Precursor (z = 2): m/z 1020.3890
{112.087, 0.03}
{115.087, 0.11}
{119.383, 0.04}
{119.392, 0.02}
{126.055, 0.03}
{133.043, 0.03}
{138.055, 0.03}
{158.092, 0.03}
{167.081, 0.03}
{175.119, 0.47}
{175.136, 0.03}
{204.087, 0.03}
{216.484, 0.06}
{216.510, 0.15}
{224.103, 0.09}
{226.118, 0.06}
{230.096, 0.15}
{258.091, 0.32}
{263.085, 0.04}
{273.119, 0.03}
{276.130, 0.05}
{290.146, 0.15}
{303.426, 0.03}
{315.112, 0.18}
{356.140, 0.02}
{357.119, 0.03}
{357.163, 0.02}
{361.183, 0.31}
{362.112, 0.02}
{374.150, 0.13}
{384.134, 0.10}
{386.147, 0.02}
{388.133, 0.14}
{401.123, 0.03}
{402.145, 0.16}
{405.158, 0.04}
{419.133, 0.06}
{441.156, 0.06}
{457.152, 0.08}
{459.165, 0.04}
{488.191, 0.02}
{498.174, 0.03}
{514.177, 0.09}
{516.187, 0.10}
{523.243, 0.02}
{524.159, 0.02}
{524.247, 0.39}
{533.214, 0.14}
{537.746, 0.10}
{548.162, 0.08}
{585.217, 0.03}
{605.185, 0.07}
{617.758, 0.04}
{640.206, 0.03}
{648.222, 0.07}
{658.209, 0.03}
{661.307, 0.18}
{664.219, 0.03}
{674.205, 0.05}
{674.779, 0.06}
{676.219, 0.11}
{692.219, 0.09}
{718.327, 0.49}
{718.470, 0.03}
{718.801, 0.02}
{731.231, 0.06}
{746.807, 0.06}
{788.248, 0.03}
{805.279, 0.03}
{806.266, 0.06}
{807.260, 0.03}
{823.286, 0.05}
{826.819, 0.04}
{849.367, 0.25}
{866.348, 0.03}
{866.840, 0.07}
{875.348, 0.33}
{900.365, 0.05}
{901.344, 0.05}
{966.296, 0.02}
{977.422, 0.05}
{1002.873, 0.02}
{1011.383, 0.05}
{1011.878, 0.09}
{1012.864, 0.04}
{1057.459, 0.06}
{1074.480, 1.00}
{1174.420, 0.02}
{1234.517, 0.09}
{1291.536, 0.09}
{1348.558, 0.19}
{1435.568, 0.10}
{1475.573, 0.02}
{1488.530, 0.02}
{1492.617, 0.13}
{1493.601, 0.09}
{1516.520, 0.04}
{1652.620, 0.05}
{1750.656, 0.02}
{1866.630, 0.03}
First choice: C(pyrocam)FPC(cam)GSGGC(cam)PQMGHYADR
How sure: 0.75
Precursor neutral mass: 2038.763 Da
Peaks accounted for:
1074.48	y9
718.33	y6
175.12	y1
524.25	y4
875.35	y16++
258.09	int PC(cam)
361.18	y3
849.37	y7
1348.56	y12
661.31	y5
315.11	int PC(cam)G
402.15	int PC(cam)GS
230.10	int PC(cam)-CO
290.15	y2
388.13	b3
1492.62	y14
537.75	y9++
516.19	int PC(cam)GSGG
1435.57	y13
1291.54	y11
1234.52	y10
1011.88	precursor-NH3++
692.22	b6
548.16	b4
866.84	y16-NH3++
605.19	b5
731.23	b7-H2O
1057.46	y9-NH3
674.78	y12++
806.27	b8
226.12	int PQ
746.81	y14++
977.42	y8
674.21	b6-H2O
1652.62	y15
1011.38	precursor-H2O++
405.16	int FPC(cam)
1516.52	b14
459.17	int PC(cam)GSG
263.09	a2
617.76	y10++
826.82	y15++
788.25	b8-H2O
112.09	immonium R-NH3
866.35	y16-H2O++
133.04	immonium C(cam)
664.22	a6
158.09	y1-NH3
273.12	y2-NH3
966.30	b9
362.11	int C(cam)GSG
386.15	int C(cam)PQ
1475.57	y14-NH3
1488.53	a14

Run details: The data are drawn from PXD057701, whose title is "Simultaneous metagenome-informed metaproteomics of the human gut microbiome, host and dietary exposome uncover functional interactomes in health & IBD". Species listed for the study: Homo sapiens and Mus musculus. Stool lysed in 5% SDS, S-trap tryptic digestion, Oasis HLB cleanup; nanoUPLC HSS T3 C18, 155 min gradient; Q Exactive HF-X data-dependent Top10 label-free acquisition. Digested with trypsin. Fragmented by HCD.